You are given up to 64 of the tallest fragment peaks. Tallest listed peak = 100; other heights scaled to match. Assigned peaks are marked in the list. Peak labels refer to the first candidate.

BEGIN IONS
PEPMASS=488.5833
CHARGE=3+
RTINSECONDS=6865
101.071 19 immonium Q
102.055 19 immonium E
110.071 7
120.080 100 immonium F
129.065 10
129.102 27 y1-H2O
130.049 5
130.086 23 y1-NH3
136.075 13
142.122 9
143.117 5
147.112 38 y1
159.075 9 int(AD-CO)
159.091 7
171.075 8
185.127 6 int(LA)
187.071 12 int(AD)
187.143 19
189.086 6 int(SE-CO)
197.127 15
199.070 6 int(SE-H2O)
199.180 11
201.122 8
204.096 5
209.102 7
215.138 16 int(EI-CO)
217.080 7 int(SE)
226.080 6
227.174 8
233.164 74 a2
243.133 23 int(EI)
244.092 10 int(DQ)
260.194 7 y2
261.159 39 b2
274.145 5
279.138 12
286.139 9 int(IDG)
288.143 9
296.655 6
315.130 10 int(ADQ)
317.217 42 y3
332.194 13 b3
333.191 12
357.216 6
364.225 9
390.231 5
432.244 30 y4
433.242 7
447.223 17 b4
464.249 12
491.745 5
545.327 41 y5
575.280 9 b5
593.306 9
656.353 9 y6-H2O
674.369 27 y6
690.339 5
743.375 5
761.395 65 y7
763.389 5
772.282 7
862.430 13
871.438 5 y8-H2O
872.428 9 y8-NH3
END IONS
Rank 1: FLADQQSEIDGLK (prob. 99%)
Modifications: none
Theoretical neutral mass: 1462.7304 Da
Precursor mass error: -1.6 ppm
Explained intensity: 73%
Backbone bonds with an ion: 11 of 12
Organism: Homo sapiens
Observed mass: 1462.728 Da
Order taken from the database: F1-L2

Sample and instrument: Organism of origin: Homo sapiens. Sample details: material: colorectal tissue, microdissected cells (FFPE); clinical group: adenoma. The peptides come from proteins digested with trypsin. For these spectra the fragmentation method was HCD.